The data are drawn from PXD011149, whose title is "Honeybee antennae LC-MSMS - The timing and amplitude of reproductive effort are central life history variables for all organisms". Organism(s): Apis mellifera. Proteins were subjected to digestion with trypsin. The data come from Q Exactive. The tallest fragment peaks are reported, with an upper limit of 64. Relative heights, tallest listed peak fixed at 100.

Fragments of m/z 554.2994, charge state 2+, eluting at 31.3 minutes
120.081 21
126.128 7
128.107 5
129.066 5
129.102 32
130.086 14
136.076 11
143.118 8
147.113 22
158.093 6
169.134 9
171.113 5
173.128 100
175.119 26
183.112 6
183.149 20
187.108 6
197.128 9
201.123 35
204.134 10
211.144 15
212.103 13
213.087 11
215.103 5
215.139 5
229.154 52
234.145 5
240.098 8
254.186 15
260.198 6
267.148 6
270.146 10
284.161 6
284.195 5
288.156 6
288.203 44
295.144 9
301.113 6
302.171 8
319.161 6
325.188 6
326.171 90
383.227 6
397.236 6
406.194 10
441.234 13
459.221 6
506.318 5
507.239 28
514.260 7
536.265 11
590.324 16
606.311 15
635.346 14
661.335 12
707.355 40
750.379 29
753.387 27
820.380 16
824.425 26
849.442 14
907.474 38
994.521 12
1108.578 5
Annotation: {"147.113": "y1+ +K", "204.134": "y2+ +G", "319.161": "y3+ +D", "406.194": "y4+ +S", "507.239": "y5+ +T", "606.311": "y6+ +V", "707.355": "y7+ +T", "907.474": "y9+ +SI", "201.123": "b2+ +SI", "288.156": "b3+ +S", "129.102": "y1-H2O+", "130.086": "y1-NH3+", "187.108": "y2-NH3+", "295.144": "y6-NH3++", "183.112": "b2-H2O+", "270.146": "b3-H2O+", "383.227": "b4-H2O+", "173.128": "a2+", "284.161": "internal SIT-H2O", "302.171": "internal SIT"}
Leading candidate: SISITVTSDGK
Certainty: 99%
Mods: none | Monoisotopic mass: 1106.5819 Da | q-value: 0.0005 | From protein: Apolipophorins (LOC408961, A0A7M7SQ18) | Protein's organism: Apis mellifera | Neutral mass: 1106.584 Da | Order not shown by the fragments: S1-I2